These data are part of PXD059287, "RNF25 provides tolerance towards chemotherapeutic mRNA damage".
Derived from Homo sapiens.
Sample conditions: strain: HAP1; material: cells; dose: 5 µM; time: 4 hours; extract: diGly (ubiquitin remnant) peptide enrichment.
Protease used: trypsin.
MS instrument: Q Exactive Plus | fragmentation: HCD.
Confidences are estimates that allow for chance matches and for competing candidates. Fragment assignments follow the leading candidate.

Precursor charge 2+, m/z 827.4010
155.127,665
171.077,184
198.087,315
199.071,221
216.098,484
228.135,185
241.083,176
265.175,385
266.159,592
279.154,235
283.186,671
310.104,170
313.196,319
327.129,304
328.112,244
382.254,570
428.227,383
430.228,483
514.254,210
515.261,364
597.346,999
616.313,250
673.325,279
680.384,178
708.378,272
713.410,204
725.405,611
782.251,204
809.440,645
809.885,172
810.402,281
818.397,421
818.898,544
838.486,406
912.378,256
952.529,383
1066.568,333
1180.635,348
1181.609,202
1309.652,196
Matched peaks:
* 155.127 = y1 +K(+8)
* 283.186 = y2 +Q
* 382.254 = y3 +V
* 597.346 = y5 +SQ
* 725.405 = y6 +Q
* 838.486 = y7 +L
* 952.529 = y8 +N
* 1066.568 = y9 +N
* 1309.652 = y11 +EN
* 216.098 = b2 +QS
* 265.175 = y2-H2O
* 266.159 = y2-NH3
* 708.378 = y6-NH3
* 198.087 = b2-H2O
* 199.071 = b2-NH3
* 327.129 = b3-H2O
* 328.112 = b3-NH3
* 912.378 = b8-NH3
* 818.397 = prec-H2O++
* 228.135 = int NL
* 818.898 = prec-H2O++ iso1
Rank 1: QSEENNNLQSQVQK(+8)
Confidence in the match: almost certain
Mods: a heavy SILAC label on K14; Molecular formula: C59[13C]6H108N20[15N]2O28; Monoisotopic mass: 1652.7845 Da; Error: +1.8 ppm; Taxon: Homo sapiens; Observed mass: 1652.787 Da